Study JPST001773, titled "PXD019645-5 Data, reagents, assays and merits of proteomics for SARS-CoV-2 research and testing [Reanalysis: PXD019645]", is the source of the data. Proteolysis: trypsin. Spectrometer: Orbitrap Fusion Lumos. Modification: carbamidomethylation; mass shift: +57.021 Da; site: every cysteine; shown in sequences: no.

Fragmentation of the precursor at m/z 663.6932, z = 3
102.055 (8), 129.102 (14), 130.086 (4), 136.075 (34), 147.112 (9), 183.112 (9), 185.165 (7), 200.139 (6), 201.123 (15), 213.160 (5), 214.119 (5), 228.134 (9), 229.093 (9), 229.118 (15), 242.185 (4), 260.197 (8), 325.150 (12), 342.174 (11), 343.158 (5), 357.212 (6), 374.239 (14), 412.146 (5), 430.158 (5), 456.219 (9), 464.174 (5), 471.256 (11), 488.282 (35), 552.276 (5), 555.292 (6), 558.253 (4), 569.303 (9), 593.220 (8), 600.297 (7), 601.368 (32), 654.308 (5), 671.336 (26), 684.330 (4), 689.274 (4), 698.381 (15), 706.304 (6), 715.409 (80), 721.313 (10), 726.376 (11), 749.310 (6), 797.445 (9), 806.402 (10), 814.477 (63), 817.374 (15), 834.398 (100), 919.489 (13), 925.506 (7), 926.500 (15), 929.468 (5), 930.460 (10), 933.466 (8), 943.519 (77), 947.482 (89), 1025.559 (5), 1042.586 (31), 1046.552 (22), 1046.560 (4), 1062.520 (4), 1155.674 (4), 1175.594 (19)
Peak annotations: 102.06 = Imm-E | 129.10 = y1-H2O | 130.09 = y1-NH3 | 136.08 = Imm-Y | 147.11 = y1 | 185.17 = internal-LV-CO | 200.14 = internal-NL-CO | 201.12 = internal-VE-CO | 213.16 = internal-LV | 214.12 = internal-VN | 228.13 = internal-NL | 229.09 = internal-NN | 229.12 = internal-VE | 242.19 = b2 | 260.20 = y2 | 325.15 = internal-EVN-H2O | 342.17 = internal-NLN | 343.16 = internal-EVN | 357.21 = y3-NH3 | 374.24 = y3 | 430.16 = internal-ENDA | 456.22 = internal-NLNN | 464.17 = internal-NDAY | 471.26 = y4-NH3 | 488.28 = y4 | 600.30 = b5 | 601.37 = y5 | 654.31 = b6-NH3 | 671.34 = b6 | 698.38 = y6-NH3 | 715.41 = y6 | 797.45 = y7-NH3 | 806.40 = a7 | 814.48 = y7 | 817.37 = b7-NH3 | 834.40 = b7 | 919.49 = a8 | 925.51 = y8-H2O | 926.50 = y8-NH3 | 929.47 = b8-H2O | 930.46 = b8-NH3 | 943.52 = y8 | 947.48 = b8 | 1025.56 = y9-NH3 | 1042.59 = y9 | 1046.55 = b9 | 1155.67 = y10 | 1175.59 = b10
Best hit: IKENDAYLVEVNLNNIK
Certainty: almost certain, 99%
Next best: none close
PTMs: none; Molecular formula: C88H145N23O29; Calculated mass: 1988.0579 Da; Error: -0.0 ppm; Intensity explained: 90%; Bond coverage: 13 of 16; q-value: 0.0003; Measured neutral mass: 1988.058 Da